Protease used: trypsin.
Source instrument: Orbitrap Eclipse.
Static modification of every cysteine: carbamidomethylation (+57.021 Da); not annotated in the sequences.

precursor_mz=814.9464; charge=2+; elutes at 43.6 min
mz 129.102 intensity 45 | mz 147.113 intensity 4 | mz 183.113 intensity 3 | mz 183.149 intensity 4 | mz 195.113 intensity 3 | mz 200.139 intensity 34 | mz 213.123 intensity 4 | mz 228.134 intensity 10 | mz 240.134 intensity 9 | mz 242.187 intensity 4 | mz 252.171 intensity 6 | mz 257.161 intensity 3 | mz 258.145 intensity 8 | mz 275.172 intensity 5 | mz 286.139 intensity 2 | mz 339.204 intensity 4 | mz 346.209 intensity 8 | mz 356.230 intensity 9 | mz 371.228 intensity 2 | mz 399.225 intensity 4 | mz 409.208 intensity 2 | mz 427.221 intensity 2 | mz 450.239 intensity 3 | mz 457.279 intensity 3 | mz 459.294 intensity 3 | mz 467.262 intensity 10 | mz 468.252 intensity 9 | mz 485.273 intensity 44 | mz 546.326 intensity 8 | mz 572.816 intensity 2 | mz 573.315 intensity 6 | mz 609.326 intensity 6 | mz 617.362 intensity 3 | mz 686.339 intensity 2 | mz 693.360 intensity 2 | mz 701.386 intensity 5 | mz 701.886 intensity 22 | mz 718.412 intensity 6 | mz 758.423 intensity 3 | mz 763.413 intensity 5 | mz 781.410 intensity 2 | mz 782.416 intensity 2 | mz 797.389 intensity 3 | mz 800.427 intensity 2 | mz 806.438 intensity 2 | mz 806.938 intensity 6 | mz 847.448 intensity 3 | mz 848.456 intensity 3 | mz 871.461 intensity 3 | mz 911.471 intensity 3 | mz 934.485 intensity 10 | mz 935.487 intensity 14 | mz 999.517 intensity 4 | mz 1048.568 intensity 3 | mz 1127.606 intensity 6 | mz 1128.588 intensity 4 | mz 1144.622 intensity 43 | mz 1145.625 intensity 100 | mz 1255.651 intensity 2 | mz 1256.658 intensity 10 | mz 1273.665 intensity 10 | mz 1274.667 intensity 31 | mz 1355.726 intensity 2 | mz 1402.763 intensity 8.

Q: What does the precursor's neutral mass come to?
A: 1627.878 Da, calculated as (m/z − 1.00728) × 2.

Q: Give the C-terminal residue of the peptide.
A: That is lysine (K).

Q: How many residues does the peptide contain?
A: 15 residues long.

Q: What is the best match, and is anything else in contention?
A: NLKEPISETASLAQK
Confidence: almost certain
Close rivals: none found

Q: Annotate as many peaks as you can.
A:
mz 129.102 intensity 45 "y1-H2O" | mz 147.113 intensity 4 "y1" | mz 183.113 intensity 3 "none" | mz 183.149 intensity 4 "none" | mz 195.113 intensity 3 "none" | mz 200.139 intensity 34 "a2" | mz 213.123 intensity 4 "none" | mz 228.134 intensity 10 "b2" | mz 240.134 intensity 9 "none" | mz 242.187 intensity 4 "int. LK" | mz 252.171 intensity 6 "none" | mz 257.161 intensity 3 "y2-H2O" | mz 258.145 intensity 8 "y2-NH3" | mz 275.172 intensity 5 "y2" | mz 286.139 intensity 2 "none" | mz 339.204 intensity 4 "b3-NH3" | mz 346.209 intensity 8 "y3" | mz 356.230 intensity 9 "b3" | mz 371.228 intensity 2 "int. LKE" | mz 399.225 intensity 4 "none" | mz 409.208 intensity 2 "none" | mz 427.221 intensity 2 "int. EPIS" | mz 450.239 intensity 3 "none" | mz 457.279 intensity 3 "a4" | mz 459.294 intensity 3 "y4" | mz 467.262 intensity 10 "b4-H2O" | mz 468.252 intensity 9 "none" | mz 485.273 intensity 44 "b4" | mz 546.326 intensity 8 "y5" | mz 572.816 intensity 2 "y11^2" | mz 573.315 intensity 6 "none" | mz 609.326 intensity 6 "none" | mz 617.362 intensity 3 "y6" | mz 686.339 intensity 2 "none" | mz 693.360 intensity 2 "none" | mz 701.386 intensity 5 "y13^2" | mz 701.886 intensity 22 "none" | mz 718.412 intensity 6 "y7" | mz 758.423 intensity 3 "none" | mz 763.413 intensity 5 "none" | mz 781.410 intensity 2 "none" | mz 782.416 intensity 2 "none" | mz 797.389 intensity 3 "none" | mz 800.427 intensity 2 "none" | mz 806.438 intensity 2 "precursor-NH3^2" | mz 806.938 intensity 6 "none" | mz 847.448 intensity 3 "y8" | mz 848.456 intensity 3 "none" | mz 871.461 intensity 3 "none" | mz 911.471 intensity 3 "none" | mz 934.485 intensity 10 "y9" | mz 935.487 intensity 14 "none" | mz 999.517 intensity 4 "none" | mz 1048.568 intensity 3 "none" | mz 1127.606 intensity 6 "y11-NH3" | mz 1128.588 intensity 4 "none" | mz 1144.622 intensity 43 "y11" | mz 1145.625 intensity 100 "none" | mz 1255.651 intensity 2 "y12-H2O" | mz 1256.658 intensity 10 "none" | mz 1273.665 intensity 10 "y12" | mz 1274.667 intensity 31 "none" | mz 1355.726 intensity 2 "none" | mz 1402.763 intensity 8 "none".

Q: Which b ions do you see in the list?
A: b2, b3 and b4.